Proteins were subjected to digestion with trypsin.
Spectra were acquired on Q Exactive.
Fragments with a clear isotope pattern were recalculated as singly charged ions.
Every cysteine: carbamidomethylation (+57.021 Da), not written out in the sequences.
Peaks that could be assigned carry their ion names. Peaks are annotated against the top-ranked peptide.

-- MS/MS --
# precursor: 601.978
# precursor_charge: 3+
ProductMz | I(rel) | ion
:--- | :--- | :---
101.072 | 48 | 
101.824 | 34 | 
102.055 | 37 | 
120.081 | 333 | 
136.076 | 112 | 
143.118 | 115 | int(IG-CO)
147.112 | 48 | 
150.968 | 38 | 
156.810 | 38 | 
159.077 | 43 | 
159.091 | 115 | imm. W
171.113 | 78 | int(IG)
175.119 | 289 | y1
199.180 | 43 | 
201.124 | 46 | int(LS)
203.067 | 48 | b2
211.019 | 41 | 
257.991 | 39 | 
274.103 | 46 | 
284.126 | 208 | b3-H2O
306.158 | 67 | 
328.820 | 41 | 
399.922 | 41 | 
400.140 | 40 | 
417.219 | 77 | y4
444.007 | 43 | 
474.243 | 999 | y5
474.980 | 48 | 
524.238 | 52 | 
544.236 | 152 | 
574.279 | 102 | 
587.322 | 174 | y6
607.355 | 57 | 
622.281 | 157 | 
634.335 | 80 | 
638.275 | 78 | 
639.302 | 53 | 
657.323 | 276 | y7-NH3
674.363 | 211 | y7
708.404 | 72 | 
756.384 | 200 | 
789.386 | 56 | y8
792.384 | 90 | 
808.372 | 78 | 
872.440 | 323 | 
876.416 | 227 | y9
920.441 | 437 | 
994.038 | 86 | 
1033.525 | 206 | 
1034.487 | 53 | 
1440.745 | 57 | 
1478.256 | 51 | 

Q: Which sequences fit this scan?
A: DSVLTWLLSDSIGGNAR
Chance of being right: 99%